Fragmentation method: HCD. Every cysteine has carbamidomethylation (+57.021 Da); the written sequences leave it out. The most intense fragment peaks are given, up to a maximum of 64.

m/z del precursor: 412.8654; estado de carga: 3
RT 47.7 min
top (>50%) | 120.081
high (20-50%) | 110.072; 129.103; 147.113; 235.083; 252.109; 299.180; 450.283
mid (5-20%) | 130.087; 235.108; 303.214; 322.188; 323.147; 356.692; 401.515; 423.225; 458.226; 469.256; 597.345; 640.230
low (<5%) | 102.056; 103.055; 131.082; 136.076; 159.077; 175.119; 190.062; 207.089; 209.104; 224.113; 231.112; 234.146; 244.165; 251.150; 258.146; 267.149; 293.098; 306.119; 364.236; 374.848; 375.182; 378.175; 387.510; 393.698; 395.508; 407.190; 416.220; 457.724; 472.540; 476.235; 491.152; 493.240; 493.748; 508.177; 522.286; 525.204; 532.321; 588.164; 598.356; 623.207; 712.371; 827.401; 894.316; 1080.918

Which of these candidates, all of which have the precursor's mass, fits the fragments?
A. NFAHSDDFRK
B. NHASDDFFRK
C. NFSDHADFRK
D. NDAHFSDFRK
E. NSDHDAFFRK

Chosen: B (NHASDDFFRK).

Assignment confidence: 99%
Assignments: 147.11: y1+ +K, 303.21: y2+ +R, 450.28: y3+ +F, 597.35: y4+ +F, 299.18: y4++, 712.37: y5+ +D, 356.69: y5++, 827.40: y6+ +D, 457.72: y7++ +S, 493.24: y8++ +A, 374.85: y9+++ +H, 252.11: b2+ +NH, 323.15: b3+ +A, 525.20: b5+ +SD, 640.23: b6+ +D, 129.10: y1-H2O+, 130.09: y1-NH3+, 235.08: b2-NH3+, 306.12: b3-NH3+, 508.18: b5-NH3+, 623.21: b6-NH3+, 224.11: a2+, 407.19: precursor-NH3+++, 131.08: int. AS-CO, 159.08: int. AS, 209.10: int. HA, 110.07: imm(H), 120.08: imm(F), 375.18: y9+++ M+1